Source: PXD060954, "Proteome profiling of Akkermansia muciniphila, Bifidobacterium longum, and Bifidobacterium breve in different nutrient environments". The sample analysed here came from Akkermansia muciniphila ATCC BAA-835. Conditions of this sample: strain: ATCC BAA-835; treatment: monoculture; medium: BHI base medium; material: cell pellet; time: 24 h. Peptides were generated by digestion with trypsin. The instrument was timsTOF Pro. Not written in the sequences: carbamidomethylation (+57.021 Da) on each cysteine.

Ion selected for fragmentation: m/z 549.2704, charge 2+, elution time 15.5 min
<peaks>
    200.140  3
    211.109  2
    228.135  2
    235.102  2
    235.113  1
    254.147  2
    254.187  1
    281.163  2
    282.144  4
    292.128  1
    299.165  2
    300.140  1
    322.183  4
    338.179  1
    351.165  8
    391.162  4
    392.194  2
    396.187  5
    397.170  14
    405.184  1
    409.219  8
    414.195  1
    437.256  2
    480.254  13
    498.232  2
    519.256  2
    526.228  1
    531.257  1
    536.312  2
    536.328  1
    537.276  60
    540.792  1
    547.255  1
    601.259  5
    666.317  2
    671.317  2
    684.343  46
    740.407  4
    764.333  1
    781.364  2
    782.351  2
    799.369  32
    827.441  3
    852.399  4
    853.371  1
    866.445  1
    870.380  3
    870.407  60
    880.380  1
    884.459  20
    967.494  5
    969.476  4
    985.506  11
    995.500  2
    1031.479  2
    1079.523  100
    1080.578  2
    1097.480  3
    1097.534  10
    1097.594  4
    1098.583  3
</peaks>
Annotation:
- 200.140: a2
- 211.109: b2-17
- 228.135: b2
- 281.163: b3-18
- 282.144: b3-17
- 322.183: y2
- 391.162: internal ADFG
- 392.194: y3-17
- 396.187: b4-18
- 397.170: b4-17
- 409.219: y3
- 414.195: b4
- 480.254: y4
- 537.276: y5
- 601.259: b6-17
- 671.317: b7-18
- 684.343: y6
- 781.364: y7-18
- 782.351: y7-17
- 799.369: y7
- 852.399: y8-18
- 853.371: y8-17
- 870.407: y8
- 969.476: y9
- 1097.534: prec
Assignment: QVADFGASFR (confident)
Modifications: none
Formula: C49H72N14O15
Monoisotopic mass: 1096.5302 Da
Mass error: -3.6 ppm
Share of listed intensity explained: 59%
Source protein: Verru_Chthon cassette protein A (Amuc_0172, B2ULX2)
Taxon: Akkermansia muciniphila
Probable second peptide in the scan: ITGSGFVVYR, charge 2, m/z 549.80; its peaks: y2 338.179, y6 740.407, y7 827.441, y8 884.459, y9 985.506